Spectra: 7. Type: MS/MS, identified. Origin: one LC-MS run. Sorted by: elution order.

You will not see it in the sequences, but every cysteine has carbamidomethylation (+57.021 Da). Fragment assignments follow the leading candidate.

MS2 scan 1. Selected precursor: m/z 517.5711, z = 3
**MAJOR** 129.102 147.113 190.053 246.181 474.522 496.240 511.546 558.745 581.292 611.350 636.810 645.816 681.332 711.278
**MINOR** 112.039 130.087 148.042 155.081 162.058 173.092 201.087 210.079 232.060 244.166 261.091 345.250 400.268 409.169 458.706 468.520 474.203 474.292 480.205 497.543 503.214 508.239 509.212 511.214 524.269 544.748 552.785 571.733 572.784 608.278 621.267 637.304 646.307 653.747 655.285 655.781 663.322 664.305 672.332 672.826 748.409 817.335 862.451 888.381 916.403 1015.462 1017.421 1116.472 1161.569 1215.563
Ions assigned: y1-H2O (129.102); y1-NH3 (130.087); y1 (147.113); a1 (162.058); internal AE-CO (173.092); b1 (190.053); internal AE (201.087); y2 (246.181); b2 (261.091); y3 (345.250); y4 (474.292); parent-CH4SO(3+) (496.240); y9(2+) (524.269); y10(2+) (552.785); y11-NH3(2+) (572.784); y11(2+) (581.292); y5 (611.350); y12-H2O(2+) (636.810); y12-NH3(2+) (637.304); y12(2+) (645.816); y13-H2O(2+) (672.332); y13-NH3(2+) (672.826); y13(2+) (681.332); y6 (748.409); y7 (862.451); y11 (1161.569)
Best match: (ac)-M(ox)AEGGGQNHHEVVK
ID confidence: secure, 99%
Order not fixed by the main ion series: G6-Q7

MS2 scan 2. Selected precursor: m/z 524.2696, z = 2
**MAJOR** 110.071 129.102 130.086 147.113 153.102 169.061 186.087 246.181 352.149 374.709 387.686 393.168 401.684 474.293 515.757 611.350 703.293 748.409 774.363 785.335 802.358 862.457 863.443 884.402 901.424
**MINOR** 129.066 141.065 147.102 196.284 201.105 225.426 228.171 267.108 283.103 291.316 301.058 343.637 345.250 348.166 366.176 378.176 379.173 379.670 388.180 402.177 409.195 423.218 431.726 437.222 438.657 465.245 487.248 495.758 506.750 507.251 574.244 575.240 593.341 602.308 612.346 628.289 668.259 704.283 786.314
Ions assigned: immonium H (110.071); y1-H2O (129.102); y1-NH3 (130.086); y1 (147.113); b2-NH3 (169.061); b2 (186.087); y2-H2O (228.171); y2 (246.181); internal HE (267.108); b3-NH3 (283.103); b6-NH3(2+) (343.637); y3 (345.250); internal HEV-H2O (348.166); b6(2+) (352.149); internal HEV (366.176); y6(2+) (374.709); b7-NH3(2+) (393.168); b7(2+) (401.684); y7-NH3(2+) (423.218); y7(2+) (431.726); internal HEVV (465.245); y4 (474.293); y8-NH3(2+) (487.248); y8(2+) (495.758); parent-NH3(2+) (515.757); b5 (574.244); y5-H2O (593.341); y5 (611.350); b6 (703.293); y6 (748.409); a7 (774.363); b7-NH3 (785.335); b7 (802.358); y7 (862.457); b8-NH3 (884.402); b8 (901.424)
Best match: GQNHHEVVK
ID confidence: secure, 99%
Order not fixed by the main ion series: none

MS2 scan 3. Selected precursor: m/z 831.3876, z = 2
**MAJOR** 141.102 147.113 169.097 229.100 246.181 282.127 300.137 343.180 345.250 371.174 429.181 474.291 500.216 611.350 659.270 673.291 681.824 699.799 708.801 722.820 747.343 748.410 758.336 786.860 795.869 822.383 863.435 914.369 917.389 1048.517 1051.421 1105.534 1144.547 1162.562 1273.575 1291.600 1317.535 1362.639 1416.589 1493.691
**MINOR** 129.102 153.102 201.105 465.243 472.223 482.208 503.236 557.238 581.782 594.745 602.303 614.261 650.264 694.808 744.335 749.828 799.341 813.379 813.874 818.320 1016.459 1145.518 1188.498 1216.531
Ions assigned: y1-H2O (129.102); a2 (141.102); y1 (147.113); b2 (169.097); internal PM-CO (201.105); internal PM (229.100); y2 (246.181); b3-H2O (282.127); b3 (300.137); a4 (343.180); y3 (345.250); b4 (371.174); internal PMAE (429.181); internal HEVV (465.243); a5 (472.223); y4 (474.291); b5-H2O (482.208); b5 (500.216); internal HHEV (503.236); b6 (557.238); y11(2+) (581.782); b12(2+) (594.745); y5 (611.350); b7 (614.261); b13-H2O(2+) (650.264); b13(2+) (659.270); y13(2+) (681.824); b14-H2O(2+) (699.799); b14(2+) (708.801); y14(2+) (747.343); y6 (748.410); b15-NH3(2+) (749.828); b15(2+) (758.336); y15-H2O(2+) (786.860); y15(2+) (795.869); b9 (799.341); parent-H2O(2+) (822.383); y7 (863.435); b10 (914.369); y9 (1048.517); b11 (1051.421); y10 (1105.534); y11-H2O (1144.547); y11 (1162.562); y12 (1291.600); b13 (1317.535); y13 (1362.639); b14 (1416.589); y14 (1493.691)
Best match: APMAEGGGQN(deam)HHEVVK
ID confidence: secure, 99%
Order not fixed by the main ion series: G8-Q9

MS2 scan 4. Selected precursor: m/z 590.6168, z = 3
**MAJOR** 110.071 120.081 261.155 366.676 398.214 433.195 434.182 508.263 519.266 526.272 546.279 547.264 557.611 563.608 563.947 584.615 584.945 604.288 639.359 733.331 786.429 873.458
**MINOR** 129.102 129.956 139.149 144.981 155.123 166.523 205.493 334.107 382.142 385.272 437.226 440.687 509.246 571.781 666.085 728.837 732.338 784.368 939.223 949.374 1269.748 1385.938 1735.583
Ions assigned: immonium H (110.071); immonium F (120.081); y1-H2O (129.102); y2 (261.155); internal GEM(ox) (334.107); b7-H2O(2+) (366.676); internal M(ox)SF (382.142); y3 (398.214); b4-H2O (433.195); b4-NH3 (434.182); y7(2+) (437.226); b8-NH3(2+) (440.687); y4-H2O (508.263); y4-NH3 (509.246); y4 (526.272); b5-H2O (546.279); b5-NH3 (547.264); parent-H2O(3+) (584.615); parent-NH3(3+) (584.945); b6-NH3 (604.288); y5 (639.359); b7-H2O (732.338); b7-NH3 (733.331); y13-NH3(2+) (784.368); y6 (786.429); y7 (873.458)
Best match: QGQHIGEM(ox)SFLQHNK
ID confidence: probable, 90%
Order not fixed by the main ion series: Q1-M8, N14-K15

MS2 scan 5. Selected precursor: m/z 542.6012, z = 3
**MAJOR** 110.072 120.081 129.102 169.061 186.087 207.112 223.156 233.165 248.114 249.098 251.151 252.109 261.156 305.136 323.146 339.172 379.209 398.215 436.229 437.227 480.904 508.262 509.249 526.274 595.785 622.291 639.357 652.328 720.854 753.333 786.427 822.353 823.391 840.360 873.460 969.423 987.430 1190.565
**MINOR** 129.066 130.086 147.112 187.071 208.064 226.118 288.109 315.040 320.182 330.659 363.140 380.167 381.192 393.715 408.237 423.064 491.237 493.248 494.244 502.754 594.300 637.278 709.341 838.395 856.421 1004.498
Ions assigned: immonium H (110.072); immonium F (120.081); y1-H2O (129.102); y1-NH3 (130.086); y1 (147.112); b2-NH3 (169.061); b2 (186.087); internal GE (187.071); internal HI-CO (223.156); internal HI (251.151); internal HN (252.109); y2 (261.156); b3-H2O (305.136); y5(2+) (320.182); b3 (323.146); internal QHI (379.209); internal QHN (380.167); y3-NH3 (381.192); y6(2+) (393.715); y3 (398.215); a4 (408.237); b4 (436.229); y7(2+) (437.227); y12(3+) (480.904); b5 (493.248); y8-NH3(2+) (494.244); y8(2+) (502.754); y4-H2O (508.262); y4-NH3 (509.249); y4 (526.274); a6 (594.300); y10(2+) (595.785); b6 (622.291); y5 (639.357); y11(2+) (652.328); y12(2+) (720.854); b7 (753.333); y6 (786.427); b8-H2O (822.353); b8 (840.360); y7-NH3 (856.421); y7 (873.460); b9-H2O (969.423); b9 (987.430); y8 (1004.498); y10 (1190.565)
Best match: GQHIGEMSFLQHNK
ID confidence: secure, 99%
Order not fixed by the main ion series: G1-Q2

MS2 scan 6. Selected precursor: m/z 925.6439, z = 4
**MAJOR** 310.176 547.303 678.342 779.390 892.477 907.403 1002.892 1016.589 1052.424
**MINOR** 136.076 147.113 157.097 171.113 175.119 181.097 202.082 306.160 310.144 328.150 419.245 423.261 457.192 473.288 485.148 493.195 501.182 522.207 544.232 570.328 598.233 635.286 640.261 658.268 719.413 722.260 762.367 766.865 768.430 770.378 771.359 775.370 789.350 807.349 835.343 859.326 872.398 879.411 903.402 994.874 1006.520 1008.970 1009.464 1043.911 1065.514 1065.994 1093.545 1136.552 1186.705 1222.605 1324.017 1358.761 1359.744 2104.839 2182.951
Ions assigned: y1 (175.119); y2 (306.160); internal PTE (328.150); y3 (419.245); internal PTEE (457.192); y4 (547.303); internal PTEESN (658.268); y5 (678.342); y6-NH3 (762.367); y13-NH3(2+) (766.865); y13(2+) (775.370); y6 (779.390); y7 (892.477); y8 (1006.520); y9 (1093.545); y10 (1222.605)
Best match: (carb)-VPLMRCGGCCNDEGLECVPTEESNITMQIMR
ID confidence: probable, 90%
Order not fixed by the main ion series: V1-V18, P19-E21

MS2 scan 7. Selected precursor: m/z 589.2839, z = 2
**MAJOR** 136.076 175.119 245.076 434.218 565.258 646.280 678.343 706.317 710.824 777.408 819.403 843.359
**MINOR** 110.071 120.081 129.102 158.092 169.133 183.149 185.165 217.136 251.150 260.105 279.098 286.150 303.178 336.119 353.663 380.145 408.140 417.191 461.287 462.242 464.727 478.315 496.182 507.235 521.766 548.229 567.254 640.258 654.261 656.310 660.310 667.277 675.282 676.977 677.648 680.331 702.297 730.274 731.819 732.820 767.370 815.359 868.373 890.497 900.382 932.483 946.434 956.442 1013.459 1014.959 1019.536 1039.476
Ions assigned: y1-NH3 (158.092); y1 (175.119); internal MQ (260.105); y2-NH3 (286.150); y2 (303.178); y3-NH3 (417.191); y3 (434.218); y4-NH3 (548.229); y4 (565.258); y5 (678.343); y6 (777.408); y7 (890.497); y8 (1019.536)
Best match: (carb)-DELVLMMQR
ID confidence: probable, 90%
Order not fixed by the main ion series: none

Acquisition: The sample was prepared from Homo sapiens. Fragmentation was done with HCD.